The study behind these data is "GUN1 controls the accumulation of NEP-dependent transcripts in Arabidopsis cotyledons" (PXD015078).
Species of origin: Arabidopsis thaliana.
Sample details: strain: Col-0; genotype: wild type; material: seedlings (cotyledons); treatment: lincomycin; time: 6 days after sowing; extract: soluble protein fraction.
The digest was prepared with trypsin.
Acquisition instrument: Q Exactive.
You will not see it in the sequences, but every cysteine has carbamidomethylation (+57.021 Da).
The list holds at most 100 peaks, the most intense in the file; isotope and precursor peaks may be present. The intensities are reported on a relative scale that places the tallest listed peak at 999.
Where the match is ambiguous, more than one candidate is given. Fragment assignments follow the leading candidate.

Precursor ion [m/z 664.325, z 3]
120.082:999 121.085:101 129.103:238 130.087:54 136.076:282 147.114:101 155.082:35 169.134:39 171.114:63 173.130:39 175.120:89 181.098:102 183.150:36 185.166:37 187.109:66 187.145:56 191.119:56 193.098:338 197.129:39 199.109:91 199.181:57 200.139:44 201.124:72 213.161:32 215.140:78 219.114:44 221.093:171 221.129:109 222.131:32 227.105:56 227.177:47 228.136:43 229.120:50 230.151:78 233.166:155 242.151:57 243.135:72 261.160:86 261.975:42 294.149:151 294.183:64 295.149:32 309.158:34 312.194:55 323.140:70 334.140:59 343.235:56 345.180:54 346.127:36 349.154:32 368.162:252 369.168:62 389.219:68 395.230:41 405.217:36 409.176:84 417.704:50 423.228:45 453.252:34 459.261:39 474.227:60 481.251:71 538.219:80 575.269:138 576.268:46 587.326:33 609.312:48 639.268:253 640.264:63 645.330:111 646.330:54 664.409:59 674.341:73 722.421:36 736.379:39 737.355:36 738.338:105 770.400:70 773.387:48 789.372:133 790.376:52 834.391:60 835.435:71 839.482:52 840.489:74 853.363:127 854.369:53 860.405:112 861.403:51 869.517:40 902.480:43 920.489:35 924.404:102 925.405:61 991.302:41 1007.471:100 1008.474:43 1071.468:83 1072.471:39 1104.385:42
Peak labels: y1 = 147.11, y2 = 294.15, y3 = 409.18, y4 = 538.22, y5 = 639.27, y6 = 738.34, y7 = 853.36, y8 = 924.40, y9 = 1071.47, b2 = 221.09, b3 = 368.16, b4 = 481.25, b5 = 609.31, b8 = 920.49, y1-H2O = 129.10, y1-NH3 = 130.09, y2-CH4SO = 230.15, y3-CH4SO = 345.18, y5-CH4SO = 575.27, y6-CH4SO = 674.34, y8-CH4SO = 860.41, y9-CH4SO = 1007.47, b8-H2O = 902.48, a2 = 193.10, a4 = 453.25, internal-PT-CO = 171.11, internal-VT-CO = 173.13, internal-PT-H2O = 181.10, internal-TI-CO = 187.15, internal-FA-CO = 191.12, internal-TI-H2O = 197.13, internal-PT = 199.11, internal-VT = 201.12, internal-TI = 215.14, internal-FA = 219.11, internal-FI-CO = 233.17, internal-IQ = 242.15, internal-FI = 261.16, internal-PTI-H2O = 294.18, internal-PTI = 312.19, internal-FAD = 334.14, internal-TED = 346.13, internal-FIQ = 389.22, internal-PTIF = 459.26, internal-PTIFAD = 645.33, immonium F = 120.08, immonium Y = 136.08, immonium F isotope = 121.09, y2 isotope = 295.15, b3 isotope = 369.17, y5-CH4SO isotope = 576.27, internal-PTIFAD isotope = 646.33, y7 isotope = 854.37, y8-CH4SO isotope = 861.40, y8 isotope = 925.41, y9-CH4SO isotope = 1008.47, y9 isotope = 1072.47
Hits: {"GYFIQPTIFADVTEDM[Oxidation]K": "99%"}
Mods: oxidation on M16
Molecular formula: C91H135N19O29S
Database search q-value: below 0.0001
Neutral mass: 1989.953 Da